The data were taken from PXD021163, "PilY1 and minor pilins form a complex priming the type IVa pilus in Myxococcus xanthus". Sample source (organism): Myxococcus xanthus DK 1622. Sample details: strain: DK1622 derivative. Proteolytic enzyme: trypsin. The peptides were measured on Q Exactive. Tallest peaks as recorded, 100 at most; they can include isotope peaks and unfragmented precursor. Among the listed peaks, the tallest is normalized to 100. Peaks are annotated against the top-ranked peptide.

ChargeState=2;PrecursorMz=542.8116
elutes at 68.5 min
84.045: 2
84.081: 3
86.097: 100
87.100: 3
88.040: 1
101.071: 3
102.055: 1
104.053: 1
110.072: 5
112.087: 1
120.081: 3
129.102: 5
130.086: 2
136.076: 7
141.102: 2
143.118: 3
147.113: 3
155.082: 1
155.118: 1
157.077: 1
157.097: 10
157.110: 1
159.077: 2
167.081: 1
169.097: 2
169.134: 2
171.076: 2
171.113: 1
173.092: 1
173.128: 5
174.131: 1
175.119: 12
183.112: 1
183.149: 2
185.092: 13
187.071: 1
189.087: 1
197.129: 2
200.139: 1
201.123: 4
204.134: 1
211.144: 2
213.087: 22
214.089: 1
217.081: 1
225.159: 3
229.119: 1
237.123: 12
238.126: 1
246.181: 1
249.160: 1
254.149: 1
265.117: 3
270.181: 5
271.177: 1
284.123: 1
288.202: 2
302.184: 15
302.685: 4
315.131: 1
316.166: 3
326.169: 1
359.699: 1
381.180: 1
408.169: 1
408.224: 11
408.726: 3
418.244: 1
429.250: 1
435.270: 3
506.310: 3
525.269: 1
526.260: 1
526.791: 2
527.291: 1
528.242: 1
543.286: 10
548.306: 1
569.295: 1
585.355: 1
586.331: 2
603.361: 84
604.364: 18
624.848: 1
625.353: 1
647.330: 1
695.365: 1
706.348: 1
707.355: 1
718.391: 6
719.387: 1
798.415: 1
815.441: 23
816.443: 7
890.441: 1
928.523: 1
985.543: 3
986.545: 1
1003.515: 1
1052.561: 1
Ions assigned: 175.119 y(1), 288.202 y(2), 435.270 y(3), 506.310 y(4), 603.361 y(5), 302.184 y(5)++, 718.391 y(6), 359.699 y(6)++, 815.441 y(7), 408.224 y(7)++, 928.523 y(8), 985.543 y(9), 157.097 b(2), 270.181 b(3), 157.110 y(1)-H2O, 271.177 y(2)-NH3, 418.244 y(3)-NH3, 586.331 y(5)-NH3, 798.415 y(7)-NH3, 129.102 a(2), 141.102 PA-CO internal, 143.118 GL-CO internal, 169.097 PA internal, 171.113 GL internal, 183.149 LP-CO internal, 185.092 PD-CO internal, 211.144 LP internal, 213.087 PD internal, 284.123 DPA internal, 316.166 PAF internal, 326.169 LPD internal, 381.180 PDPA internal, 429.250 PAFI internal, 528.242 PDPAF internal, 86.097 imm(L/I), 88.040 imm(D), 112.087 imm(R-NH3), 120.081 imm(F), 87.100 imm(L/I) isotope, 214.089 PD internal isotope, 302.685 y(5)++ isotope, 408.726 y(7)++ isotope, 604.364 y(5) isotope, 816.443 y(7) isotope, 986.545 y(9) isotope
Interpretation: VGLPDPAFIR
Assignment confidence: 0.99
Other candidates: none close
Calculated mass: 1083.6077 Da
Precursor error: +0.9 ppm
Intensity explained: 79%
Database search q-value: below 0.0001
From protein: NADH dehydrogenase I, L subunit (MXAN_1082, Q1DDD1)
Organism: Myxococcus xanthus
Order not shown by the fragments: none